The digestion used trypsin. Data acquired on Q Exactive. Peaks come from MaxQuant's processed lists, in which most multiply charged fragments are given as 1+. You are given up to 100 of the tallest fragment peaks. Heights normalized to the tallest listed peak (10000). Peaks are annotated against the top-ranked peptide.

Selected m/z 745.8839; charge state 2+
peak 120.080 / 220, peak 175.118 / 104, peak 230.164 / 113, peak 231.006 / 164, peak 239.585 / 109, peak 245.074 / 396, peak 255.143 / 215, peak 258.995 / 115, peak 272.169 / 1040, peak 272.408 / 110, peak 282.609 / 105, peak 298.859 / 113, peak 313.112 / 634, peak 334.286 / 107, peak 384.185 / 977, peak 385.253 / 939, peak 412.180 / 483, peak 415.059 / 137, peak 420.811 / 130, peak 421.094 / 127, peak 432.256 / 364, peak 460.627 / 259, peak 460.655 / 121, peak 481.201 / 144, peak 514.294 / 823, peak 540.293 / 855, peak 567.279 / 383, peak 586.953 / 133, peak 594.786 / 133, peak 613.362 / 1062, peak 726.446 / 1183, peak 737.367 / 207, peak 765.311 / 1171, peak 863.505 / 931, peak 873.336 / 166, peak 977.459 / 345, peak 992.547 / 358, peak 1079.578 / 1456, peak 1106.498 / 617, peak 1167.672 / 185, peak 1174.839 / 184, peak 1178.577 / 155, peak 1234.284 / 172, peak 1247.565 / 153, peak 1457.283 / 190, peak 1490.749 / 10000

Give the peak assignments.
175.118 y1, 255.143 y2-NH3, 272.169 y2, 313.112 b3, 384.185 a4, 385.253 y3, 412.180 b4, 432.256 y7++, 481.201 b5-H2O, 514.294 y4, 540.293 y9++, 613.362 y5, 726.446 y6, 737.367 precursor-NH3++, 765.311 b7, 863.505 y7, 977.459 b9, 992.547 y8, 1079.578 y9, 1106.498 b10, 1490.749 precursor

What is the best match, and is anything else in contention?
{"[-17.0265]-QSNVSEHLVEIPR": 0.99}

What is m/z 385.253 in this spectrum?
m/z 385.253 = y3; the last 3 residues (IPR), charge 1+.

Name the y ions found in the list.
y1, y2, y3, y4, y5, y6, y7, y8 and y9.

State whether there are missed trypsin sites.
Missed cleavages: none.

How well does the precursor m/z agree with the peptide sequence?
The error is +0.5 ppm, given a calculated m/z of 745.8835.